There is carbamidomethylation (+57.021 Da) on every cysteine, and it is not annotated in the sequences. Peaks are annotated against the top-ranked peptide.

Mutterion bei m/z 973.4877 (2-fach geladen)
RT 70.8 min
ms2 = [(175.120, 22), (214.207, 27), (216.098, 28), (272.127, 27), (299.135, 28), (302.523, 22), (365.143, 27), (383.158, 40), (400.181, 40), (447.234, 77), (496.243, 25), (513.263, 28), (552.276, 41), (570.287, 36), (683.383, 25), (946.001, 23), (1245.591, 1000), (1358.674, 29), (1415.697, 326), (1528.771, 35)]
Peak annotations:
ion	m/z
y1	175.120
b2	216.098
b3-H2O	299.135
b4-H2O	400.181
y4	447.234
b5-H2O	513.263
b6-H2O	570.287
y11	1245.591
y12	1358.674
y13	1415.697
y14	1528.771
Candidate sequences:
1) QSTTIGIPAEQMIESANR - 90%
Molecular formula: C80H136N24O30S
Calculated monoisotopic mass: 1944.9575 Da
Explained intensity: 87%
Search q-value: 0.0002
Precursor neutral mass: 1944.961 Da

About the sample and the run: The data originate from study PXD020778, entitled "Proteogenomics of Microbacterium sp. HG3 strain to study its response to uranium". Species sampled: Microbacterium sp. Enzyme: trypsin. The data come from Q Exactive HF.